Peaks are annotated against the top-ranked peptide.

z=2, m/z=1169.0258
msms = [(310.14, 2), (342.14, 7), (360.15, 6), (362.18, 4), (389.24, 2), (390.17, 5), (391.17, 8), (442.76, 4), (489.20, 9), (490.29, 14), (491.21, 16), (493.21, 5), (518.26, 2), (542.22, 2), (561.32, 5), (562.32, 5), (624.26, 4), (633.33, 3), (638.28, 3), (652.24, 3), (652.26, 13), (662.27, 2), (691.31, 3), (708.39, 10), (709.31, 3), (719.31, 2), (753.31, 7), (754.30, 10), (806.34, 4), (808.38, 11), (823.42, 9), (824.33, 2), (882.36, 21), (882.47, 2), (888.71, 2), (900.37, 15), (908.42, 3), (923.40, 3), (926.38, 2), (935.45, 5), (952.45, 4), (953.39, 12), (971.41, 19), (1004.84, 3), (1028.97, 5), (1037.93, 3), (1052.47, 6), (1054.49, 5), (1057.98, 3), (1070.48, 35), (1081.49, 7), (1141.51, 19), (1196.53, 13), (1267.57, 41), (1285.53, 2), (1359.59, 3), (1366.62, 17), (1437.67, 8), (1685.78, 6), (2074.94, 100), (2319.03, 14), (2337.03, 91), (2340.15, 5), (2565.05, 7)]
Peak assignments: 389.24 [y3+ +ELK], 490.29 [y4+ +T], 561.32 [y5+ +A], 708.39 [y6+ +F], 823.42 [y7+ +D], 952.45 [y8+ +E], 1081.49 [y9+ +E], 1196.53 [y10+ +D], 1267.57 [y11+ +A], 1366.62 [y12+ +V], 1437.67 [y13+ +A], 1685.78 [y15+ +TF], 2074.94 [y18+ +PEY], 360.15 [b3+ +DFP], 489.20 [b4+ +E], 652.26 [b5+ +Y], 753.31 [b6+ +T], 900.37 [b7+ +F], 971.41 [b8+ +A], 1070.48 [b9+ +V], 1141.51 [b10+ +A], 1028.97 [y18-H2O++], 342.14 [b3-H2O+], 882.36 [b7-H2O+], 953.39 [b8-H2O+], 1052.47 [b9-H2O+], 624.26 [a5+], 2337.03 [parent+], 390.17 [int. PEY], 491.21 [int. PEYT], 638.28 [int. PEYTF], 709.31 [int. PEYTFA]
Putative peptide: DFPEYTFAVADEEDFATELK
Assignment confidence: high
Chemical formula: C107H149N21O38
Mass error: -0.1 ppm
Cleavages seen: 16 of 19
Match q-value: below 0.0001
From protein: Protein disulfide-isomerase A4 (PDIA4, Q29RV1)
Protein positions: 442-461
Observed mass: 2336.037 Da
Residues whose order the peaks leave open: D1-F2, E18-K20

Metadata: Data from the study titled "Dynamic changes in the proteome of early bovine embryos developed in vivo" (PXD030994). The sample material stems from Bos taurus. The enzyme used for digestion was trypsin. The mass spectrometer used for acquisition was timsTOF Pro.